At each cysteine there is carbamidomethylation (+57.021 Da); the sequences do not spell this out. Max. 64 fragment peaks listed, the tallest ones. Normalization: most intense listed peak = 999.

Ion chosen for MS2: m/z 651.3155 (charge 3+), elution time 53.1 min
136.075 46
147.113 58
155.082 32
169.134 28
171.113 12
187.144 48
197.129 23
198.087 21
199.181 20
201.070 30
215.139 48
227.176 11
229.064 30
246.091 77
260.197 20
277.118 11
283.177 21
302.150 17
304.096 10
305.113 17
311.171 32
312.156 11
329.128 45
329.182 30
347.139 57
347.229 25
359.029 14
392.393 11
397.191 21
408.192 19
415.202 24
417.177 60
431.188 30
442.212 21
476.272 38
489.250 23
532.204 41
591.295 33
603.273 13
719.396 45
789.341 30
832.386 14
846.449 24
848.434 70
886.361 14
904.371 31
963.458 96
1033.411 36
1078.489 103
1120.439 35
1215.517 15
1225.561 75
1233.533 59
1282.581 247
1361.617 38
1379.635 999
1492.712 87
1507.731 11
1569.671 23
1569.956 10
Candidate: MNTIIPGFDDEKDESLK (99%)
Modifications: none; Calculated monoisotopic mass: 1950.9245 Da; Error: +0.1 ppm; Share of listed intensity explained: 78%; Protein: Anti-sigma factor antagonist (FUT82_16485, A0A0B7GXP1); Protein positions: 1-17; Neutral mass: 1950.925 Da; Order taken from the database: M1-N2
Peak identities: 147.113 is y1; 155.082 is int PG; 187.144 is int TI-CO; 197.129 is int TI-H2O; 199.181 is int II-CO; 215.139 is int TI; 227.176 is int II; 229.064 is b2-NH3; 246.091 is b2; 260.197 is y2; 302.150 is int PGF; 311.171 is int NTI-H2O; 329.128 is b3-H2O; 329.182 is int NTI; 347.139 is b3; 347.229 is y3; 417.177 is int PGFD; 442.212 is b4-H2O; 476.272 is y4; 532.204 is int PGFDD; 591.295 is y5; 719.396 is y6; 848.434 is y7; 963.458 is y8; 1078.489 is y9; 1225.561 is y10; 1282.581 is y11; 1379.635 is y12; 1492.712 is y13

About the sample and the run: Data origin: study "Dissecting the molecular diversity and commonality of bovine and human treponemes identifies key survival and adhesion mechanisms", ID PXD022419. Experimental condition: organism: Treponema phagedenis; material: cell pellet. The protease used was trypsin. Which instrument? Q Exactive.